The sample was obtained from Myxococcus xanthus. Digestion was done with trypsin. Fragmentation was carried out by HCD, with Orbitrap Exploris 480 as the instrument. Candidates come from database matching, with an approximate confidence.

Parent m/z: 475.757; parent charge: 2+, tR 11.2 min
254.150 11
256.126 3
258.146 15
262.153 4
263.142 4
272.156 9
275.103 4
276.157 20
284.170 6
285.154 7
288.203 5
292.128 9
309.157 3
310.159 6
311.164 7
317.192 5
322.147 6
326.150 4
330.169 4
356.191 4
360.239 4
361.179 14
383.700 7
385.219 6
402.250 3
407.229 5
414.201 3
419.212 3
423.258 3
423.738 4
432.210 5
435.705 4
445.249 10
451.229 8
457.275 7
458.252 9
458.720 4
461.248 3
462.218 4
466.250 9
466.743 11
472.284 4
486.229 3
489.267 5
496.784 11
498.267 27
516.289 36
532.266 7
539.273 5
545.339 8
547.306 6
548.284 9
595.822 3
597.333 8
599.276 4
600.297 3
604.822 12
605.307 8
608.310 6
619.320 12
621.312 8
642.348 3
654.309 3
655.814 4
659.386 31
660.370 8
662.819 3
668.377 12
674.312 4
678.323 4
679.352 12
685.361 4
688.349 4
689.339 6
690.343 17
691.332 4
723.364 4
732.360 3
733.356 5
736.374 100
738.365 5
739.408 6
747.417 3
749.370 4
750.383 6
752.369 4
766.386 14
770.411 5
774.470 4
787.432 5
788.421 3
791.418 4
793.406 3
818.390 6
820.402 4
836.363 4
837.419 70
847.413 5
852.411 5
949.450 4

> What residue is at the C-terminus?
Arginine, i.e. R.

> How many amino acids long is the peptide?
9 residues long.

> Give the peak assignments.
y(3): 317.192
y(4): 445.249
y(5): 516.289
y(6): 679.352
y(7): 736.374
y(8): 837.419
y(8)^2+: 419.212
b(3): 272.156
y(8)-NH3: 820.402
b(3)-H2O: 254.150
parent-H2O^2+: 466.743
GYA internal: 292.128

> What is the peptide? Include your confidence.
{"ITGYAQAAR": "firm, 99%"}
Looks chimeric with: GEFAYTHK, 2+, precursor 476.73. Ions: y(2) 284.170, y(3) 385.219, y(4) 548.284, y(5) 619.320, y(6) 766.386